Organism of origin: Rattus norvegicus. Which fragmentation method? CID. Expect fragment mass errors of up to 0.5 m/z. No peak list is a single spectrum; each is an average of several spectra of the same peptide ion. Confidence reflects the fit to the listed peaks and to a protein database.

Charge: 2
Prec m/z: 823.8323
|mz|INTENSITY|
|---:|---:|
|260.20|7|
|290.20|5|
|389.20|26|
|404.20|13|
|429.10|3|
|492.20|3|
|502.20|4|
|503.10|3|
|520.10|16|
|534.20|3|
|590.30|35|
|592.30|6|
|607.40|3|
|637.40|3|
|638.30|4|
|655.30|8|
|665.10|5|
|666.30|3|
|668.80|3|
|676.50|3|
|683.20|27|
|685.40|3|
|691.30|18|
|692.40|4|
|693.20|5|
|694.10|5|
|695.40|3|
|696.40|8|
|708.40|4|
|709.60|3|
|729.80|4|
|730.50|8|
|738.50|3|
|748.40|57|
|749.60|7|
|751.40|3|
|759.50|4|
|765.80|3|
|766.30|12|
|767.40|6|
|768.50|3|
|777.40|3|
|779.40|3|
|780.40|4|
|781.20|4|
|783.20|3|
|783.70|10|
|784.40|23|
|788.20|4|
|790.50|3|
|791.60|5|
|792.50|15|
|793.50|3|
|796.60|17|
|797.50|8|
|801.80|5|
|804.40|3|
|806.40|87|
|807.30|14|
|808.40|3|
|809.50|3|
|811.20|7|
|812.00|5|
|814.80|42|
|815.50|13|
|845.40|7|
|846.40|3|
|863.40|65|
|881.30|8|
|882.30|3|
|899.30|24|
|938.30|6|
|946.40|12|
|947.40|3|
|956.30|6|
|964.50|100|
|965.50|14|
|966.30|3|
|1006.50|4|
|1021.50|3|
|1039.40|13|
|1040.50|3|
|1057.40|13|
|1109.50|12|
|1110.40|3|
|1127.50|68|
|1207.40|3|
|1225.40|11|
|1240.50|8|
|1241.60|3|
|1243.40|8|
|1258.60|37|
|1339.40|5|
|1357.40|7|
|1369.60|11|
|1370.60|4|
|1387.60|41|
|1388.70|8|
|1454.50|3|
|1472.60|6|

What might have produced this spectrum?
- C(+57.02)VEMYTDGTWNDR: 99%

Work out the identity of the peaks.
260.20  b2
290.20  y2
389.20  b3
404.20  y3
492.20  a4
502.20  b4-H2O
520.10  b4
590.30  y4
655.30  a5
683.20  b5
691.30  y5
692.40  y5 M+1
748.40  y6
749.60  y6 M+1
766.30  b6-H2O
767.40  b6-H2O M+1
784.40  b6
814.80  precursor-H2O^2
845.40  y7-H2O
863.40  y7
881.30  b7-H2O
882.30  b7-H2O M+1
899.30  b7
938.30  b8-H2O
946.40  y8-H2O
956.30  b8
964.50  y8
965.50  y8 M+1
1039.40  b9-H2O
1040.50  b9-H2O M+1
1057.40  b9
1109.50  y9-H2O
1127.50  y9
1225.40  b10-H2O
1240.50  y10-H2O
1258.60  y10
1369.60  y11-H2O
1387.60  y11
1388.70  y11 M+1
1454.50  b12-H2O
1472.60  b12

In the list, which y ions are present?
y2, y3, y4, y5, y6, y7, y8, y9, y10 and y11.

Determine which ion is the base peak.
m/z 964.50 is assigned as y8, that is, the last 8 residues (TDGTWNDR), charge 1+.

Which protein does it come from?
Pulmonary surfactant-associated protein A (Sftpa1, P08427), residues 224 to 236.